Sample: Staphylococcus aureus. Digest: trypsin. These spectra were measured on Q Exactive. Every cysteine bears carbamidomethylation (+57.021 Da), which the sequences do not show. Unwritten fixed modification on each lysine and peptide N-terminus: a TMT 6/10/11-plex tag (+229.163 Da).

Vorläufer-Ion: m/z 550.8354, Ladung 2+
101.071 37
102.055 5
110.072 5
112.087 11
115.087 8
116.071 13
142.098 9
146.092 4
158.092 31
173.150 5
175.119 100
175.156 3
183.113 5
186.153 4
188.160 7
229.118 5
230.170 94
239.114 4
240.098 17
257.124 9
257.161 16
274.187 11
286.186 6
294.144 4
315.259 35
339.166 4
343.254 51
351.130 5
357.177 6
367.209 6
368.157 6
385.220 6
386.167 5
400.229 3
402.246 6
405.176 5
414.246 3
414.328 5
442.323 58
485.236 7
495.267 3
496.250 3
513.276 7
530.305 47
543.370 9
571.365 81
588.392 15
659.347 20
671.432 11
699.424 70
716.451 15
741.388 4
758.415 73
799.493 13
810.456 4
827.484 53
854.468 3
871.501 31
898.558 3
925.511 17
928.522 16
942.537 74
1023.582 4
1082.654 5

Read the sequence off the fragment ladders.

The precursor has m/z 550.8354 and charge 2+, which gives a neutral mass of 1099.656 Da.

Starting from water plus a proton (19.018), the y series reads from the C-terminus:
y1 175.119: +156.101 = R
y2 274.187: +99.068 = V
y3 402.246: +128.059 = Q
y4 530.305: +128.059 = Q
y5 659.347: +129.042 = E
y6 758.415: +99.068 = V
Intact peptide (MH+) less the final y ion: 342.25 = L/I with the terminal +229.16

b fragments, read from the N-terminus, starting with one proton (1.007):
b1 343.254: +342.247 = L/I with the terminal +229.16
b2 442.323: +99.069 = V
b3 571.365: +129.042 = E
b4 699.424: +128.059 = Q
b5 827.484: +128.060 = Q
From: last b ion; to: whole peptide (MH+ - H2O); difference: 255.17 = a gap that fits R + V (order open)

The sequence assigned to this spectrum is IVEQQVR, and its computed mass is 1099.655 Da. Caveat: nothing in these steps tells L from I.

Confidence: 0.99
Interpreted peaks:
175.119,y1
274.187,y2
402.246,y3
530.305,y4
659.347,y5
758.415,y6
343.254,b1
442.323,b2
571.365,b3
699.424,b4
827.484,b5
158.092,y1-NH3
257.161,y2-NH3
385.220,y3-NH3
513.276,y4-NH3
741.388,y6-NH3
810.456,b5-NH3
315.259,a1
414.328,a2
543.370,a3
671.432,a4
799.493,a5
229.118,internal VE
257.124,internal QQ
339.166,internal VEQ-H2O
357.177,internal VEQ
368.157,internal EQQ-H2O
386.167,internal EQQ
485.236,internal VEQQ
101.071,imm(Q)
102.055,imm(E)
112.087,imm(R-NH3)
230.170,cleaved tag